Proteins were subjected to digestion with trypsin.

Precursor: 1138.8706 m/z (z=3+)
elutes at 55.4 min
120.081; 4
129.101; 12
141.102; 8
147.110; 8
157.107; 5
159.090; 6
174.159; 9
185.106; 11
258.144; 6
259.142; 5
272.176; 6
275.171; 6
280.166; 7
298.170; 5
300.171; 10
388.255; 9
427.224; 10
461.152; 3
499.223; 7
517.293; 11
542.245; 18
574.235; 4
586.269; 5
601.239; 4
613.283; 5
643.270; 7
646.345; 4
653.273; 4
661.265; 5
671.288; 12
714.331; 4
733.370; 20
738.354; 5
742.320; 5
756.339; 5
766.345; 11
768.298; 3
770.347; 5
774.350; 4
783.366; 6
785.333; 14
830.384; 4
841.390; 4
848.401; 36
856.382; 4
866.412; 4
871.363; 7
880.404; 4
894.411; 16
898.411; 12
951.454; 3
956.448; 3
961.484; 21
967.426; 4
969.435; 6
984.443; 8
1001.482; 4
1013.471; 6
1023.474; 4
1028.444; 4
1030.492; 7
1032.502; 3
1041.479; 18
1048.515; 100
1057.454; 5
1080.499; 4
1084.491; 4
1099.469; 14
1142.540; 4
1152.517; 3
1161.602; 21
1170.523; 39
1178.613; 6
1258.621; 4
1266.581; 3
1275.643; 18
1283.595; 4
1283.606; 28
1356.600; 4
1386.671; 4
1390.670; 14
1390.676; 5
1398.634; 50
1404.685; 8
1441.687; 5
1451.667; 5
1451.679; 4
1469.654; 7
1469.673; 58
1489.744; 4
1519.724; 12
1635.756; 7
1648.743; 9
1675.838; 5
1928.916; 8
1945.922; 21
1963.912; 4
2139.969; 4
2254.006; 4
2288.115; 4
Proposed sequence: LWAEEHQFEIDAPSLEDENISIDSEELQK
Match probability: 99%
Modifications: none | Monoisotopic mass: 3413.5787 Da | Precursor mass error: +3.3 ppm | Intensity explained: 66% | Order not shown by the fragments: L1-W2, A3-H6, P13-L15, Q28-K29
Annotated peaks: 1048.515 y9 | 1469.673 b12 | 1398.634 b11 | 1170.523 b9 | 848.401 y7 | 1283.606 b10 | 1161.602 y10 | 1945.922 y17 | 961.484 y8 | 733.370 y6 | 542.245 int(PSLED) | 1275.643 y11 | 1041.479 b8 | 894.411 b7 | 129.101 y1-H2O | 1519.724 y13 | 671.288 int(PSLEDE) | 766.345 b6 | 517.293 y4 | 300.171 b2 | 388.255 y3 | 1648.743 y14 | 1404.685 y12 | 1928.916 y17-NH3 | 1635.756 b14-H2O | 159.090 W immonium | 275.171 y2 | 272.176 a2 | 258.144 y2-NH3 | 738.354 a6 | 1451.667 b12-H2O | 1386.671 y12-H2O | 646.345 y5 | 1258.621 y11-NH3 | 2139.969 b18 | 2254.006 b19 | 830.384 y7-H2O | 1023.474 b8-H2O | 120.081 F immonium | 866.412 a7 | 1266.581 b10-NH3 | 461.152 int(DSEE) | 1152.517 b9-H2O